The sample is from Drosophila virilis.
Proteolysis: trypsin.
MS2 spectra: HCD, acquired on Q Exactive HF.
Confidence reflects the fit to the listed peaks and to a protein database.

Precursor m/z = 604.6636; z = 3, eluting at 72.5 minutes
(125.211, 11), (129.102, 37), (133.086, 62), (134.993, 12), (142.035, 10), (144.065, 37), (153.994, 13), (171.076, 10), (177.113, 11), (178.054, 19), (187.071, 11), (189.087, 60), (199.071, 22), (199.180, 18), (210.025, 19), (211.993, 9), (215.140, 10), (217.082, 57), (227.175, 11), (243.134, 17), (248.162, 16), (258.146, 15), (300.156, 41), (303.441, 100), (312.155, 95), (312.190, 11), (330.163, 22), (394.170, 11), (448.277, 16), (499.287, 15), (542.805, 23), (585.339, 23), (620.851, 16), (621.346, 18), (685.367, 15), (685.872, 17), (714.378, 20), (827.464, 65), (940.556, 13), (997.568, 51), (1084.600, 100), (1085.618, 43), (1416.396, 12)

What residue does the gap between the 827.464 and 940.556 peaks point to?
They sit 113.092 apart, and that matches leucine or isoleucine (L/I) (residue mass 113.084).

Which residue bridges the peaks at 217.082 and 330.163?
The interval measures 113.081 and matches leucine or isoleucine (L/I), residue mass 113.084.

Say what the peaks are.
129.10 -> y1-H2O; 187.07 -> internal EG; 189.09 -> a2; 199.07 -> b2-H2O; 199.18 -> internal LL-CO; 215.14 -> internal TL; 217.08 -> b2; 227.18 -> internal LL; 243.13 -> internal LE; 248.16 -> y2; 258.15 -> internal SGI; 300.16 -> internal LEG; 312.16 -> b3-H2O; 330.16 -> b3; 448.28 -> y4; 499.29 -> y9++; 542.81 -> y10++; 585.34 -> y5; 620.85 -> y12++; 685.37 -> y13++; 685.87 -> y13++ M+1; 714.38 -> y6; 827.46 -> y7; 940.56 -> y8; 997.57 -> y9; 1084.60 -> y10

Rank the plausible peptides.
#1 DTLLEGVSGILEHSLTK (confidence 99%)

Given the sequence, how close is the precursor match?
Compared with the calculated m/z (604.6632), the error amounts to +0.7 ppm.

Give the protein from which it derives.
Large ribosomal subunit protein uL1 (Dvir\GJ11814, B4LDM3), residues 8 to 24.